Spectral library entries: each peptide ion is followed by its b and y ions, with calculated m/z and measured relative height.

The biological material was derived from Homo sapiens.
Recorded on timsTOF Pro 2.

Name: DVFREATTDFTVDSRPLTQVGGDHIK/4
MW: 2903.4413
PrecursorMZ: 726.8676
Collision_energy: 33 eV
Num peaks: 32
397.256 20 y3
477.754 33 y9^2
512.283 40 y4
518.241 25 b9^2
518.272 20 b4
569.304 26 y5
591.775 34 b10^2
626.326 38 y6
642.299 45 b11^2
647.315 32 b5
691.833 33 b12^2
704.389 42 y13^2
718.352 45 b6
725.394 44 y7
761.902 45 y14^2
811.436 100 y15^2
819.400 23 b7
853.453 22 y8
861.960 49 y16^2
870.913 24 b15^2
920.447 17 b8
935.495 66 y17^2
975.981 26 b17^2
993.008 38 y18^2
1026.505 38 b18^2
1035.474 33 b9
1043.532 37 y19^2
1090.535 36 b19^2
1164.637 18 y11
1182.543 22 b10
1254.604 25 b23^2
1283.590 12 b11

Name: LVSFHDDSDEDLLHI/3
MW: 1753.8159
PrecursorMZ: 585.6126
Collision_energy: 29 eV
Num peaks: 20
269.161 25 y2
382.245 22 y3
495.329 58 y4
508.720 35 b9^2
586.259 17 y10^2
610.356 41 y5
654.789 49 y11^2
728.323 32 y12^2
739.398 22 y6
771.839 100 y13^2
812.368 27 b14^2
814.373 15 b7
821.373 48 y14^2
854.425 33 y7
941.457 22 y8
1056.484 21 y9
1171.511 48 y10
1260.501 11 b11
1308.570 14 y11
1373.586 9 b12

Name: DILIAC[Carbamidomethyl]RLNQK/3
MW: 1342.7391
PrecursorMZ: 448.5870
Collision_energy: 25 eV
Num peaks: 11
229.118 22 b2
342.202 36 b3
389.214 28 y3
409.719 27 y6^2
445.237 43 y7^2
501.779 46 y8^2
558.321 100 y9^2
658.399 26 y5
818.430 28 y6
889.467 94 y7
1002.551 18 y8

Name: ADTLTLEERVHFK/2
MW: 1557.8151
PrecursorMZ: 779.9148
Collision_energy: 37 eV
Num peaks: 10
294.181 100 y2
502.251 83 b5
615.335 67 b6
686.410 19 y5
815.452 53 y6
944.495 62 y7
1057.579 87 y8
1128.589 88 b10
1158.627 59 y9
1265.648 69 b11

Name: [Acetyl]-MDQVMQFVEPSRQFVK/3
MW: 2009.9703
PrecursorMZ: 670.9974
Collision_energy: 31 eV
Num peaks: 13
417.144 30 b3
431.251 18 y7^2
516.212 23 b4
618.840 44 y10^2
647.253 21 b5
682.870 53 y11^2
748.390 100 y12^2
797.924 35 y13^2
861.494 22 y7
861.953 46 y14^2
919.467 31 y15^2
990.537 17 y8
1021.448 31 b8

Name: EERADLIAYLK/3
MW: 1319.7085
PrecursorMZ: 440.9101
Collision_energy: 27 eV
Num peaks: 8
415.194 59 b3
423.260 21 y3
494.297 55 y4
601.258 100 b5
607.381 35 y5
714.342 62 b6
827.426 45 b7
898.463 34 b8

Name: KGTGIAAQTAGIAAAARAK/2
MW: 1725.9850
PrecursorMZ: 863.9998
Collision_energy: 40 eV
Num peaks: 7
528.314 100 b6
599.351 60 b7
658.399 49 y7
899.495 50 b10
1000.590 15 y11
1128.648 31 y12
1282.711 33 b15

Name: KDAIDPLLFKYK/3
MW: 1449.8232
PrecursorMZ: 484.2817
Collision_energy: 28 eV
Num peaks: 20
310.176 37 y2
315.166 24 b3
320.669 47 b6^2
349.715 27 y5^2
428.250 27 b4
438.271 38 y3
454.784 27 y7^2
512.297 20 y8^2
543.277 100 b5
568.839 33 y9^2
571.334 25 b10^2
585.340 38 y4
640.330 46 b6
661.871 29 y11^2
698.424 69 y5
753.414 23 b7
811.508 24 y6
866.498 15 b8
908.560 12 y7
1023.587 21 y8

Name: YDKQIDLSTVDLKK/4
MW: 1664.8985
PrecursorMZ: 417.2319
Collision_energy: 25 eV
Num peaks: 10
275.208 50 y2
503.319 100 y4
532.767 95 b9^2
535.251 83 b4
602.387 60 y5
703.435 83 y6
763.362 50 b6
790.467 54 y7
963.478 37 b8
1018.578 40 y9

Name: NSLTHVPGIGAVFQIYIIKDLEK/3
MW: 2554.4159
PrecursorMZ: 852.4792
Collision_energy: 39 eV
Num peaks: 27
416.214 23 b4
488.764 45 b10^2
504.266 34 y4
511.300 42 y8^2
524.283 43 b11^2
553.273 33 b5
567.842 23 y9^2
573.817 40 b12^2
632.361 32 y5
652.341 100 b6
705.406 38 y11^2
711.380 29 b14^2
745.445 24 y6
767.922 41 b15^2
806.416 23 b8
849.454 47 b16^2
858.529 26 y7
919.500 14 b9
952.548 59 y17^2
1002.082 28 y18^2
1021.593 8 y8
1047.558 52 b11
1134.677 20 y9
1146.627 19 b12
1205.162 19 b22^2
1262.735 14 y10
1293.695 35 b13

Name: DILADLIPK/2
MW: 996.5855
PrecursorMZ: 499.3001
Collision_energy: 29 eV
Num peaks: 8
244.166 58 y2
342.202 100 b3
413.239 67 b4
470.334 57 y4
585.361 75 y5
641.350 56 b6
656.398 39 y6
769.482 87 y7

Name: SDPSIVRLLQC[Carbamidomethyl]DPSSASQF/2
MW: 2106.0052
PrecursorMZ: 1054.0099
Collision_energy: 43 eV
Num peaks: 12
294.145 66 y2
381.177 62 y3
452.214 69 y4
723.331 41 y7
838.358 60 y8
868.489 53 b8
981.573 97 b9
998.388 93 y9
1109.631 60 b10
1126.447 100 y10
1269.662 45 b11
1384.689 31 b12